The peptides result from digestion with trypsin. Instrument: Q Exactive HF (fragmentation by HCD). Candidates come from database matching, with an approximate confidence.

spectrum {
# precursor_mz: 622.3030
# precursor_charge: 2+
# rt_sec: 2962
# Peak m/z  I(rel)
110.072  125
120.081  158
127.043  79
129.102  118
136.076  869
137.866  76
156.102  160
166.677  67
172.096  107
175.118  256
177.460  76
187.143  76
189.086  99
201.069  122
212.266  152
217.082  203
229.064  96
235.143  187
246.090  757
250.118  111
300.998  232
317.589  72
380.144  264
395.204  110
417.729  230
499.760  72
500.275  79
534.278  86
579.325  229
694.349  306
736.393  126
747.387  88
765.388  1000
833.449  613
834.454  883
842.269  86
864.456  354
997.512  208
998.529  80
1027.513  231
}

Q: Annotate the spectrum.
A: 175.118 is y1+ +R; 395.204 is y3+ +GY; 579.325 is y5+ +AL; 694.349 is y6+ +D; 765.388 is y7+ +A; 864.456 is y8+ +V; 1027.513 is y9+ +Y; 217.082 is b2+ +TD; 380.144 is b3+ +Y; 189.086 is a2+; 136.076 is immonium Y

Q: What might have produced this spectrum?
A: TDYVADALGYR
Probability: 99%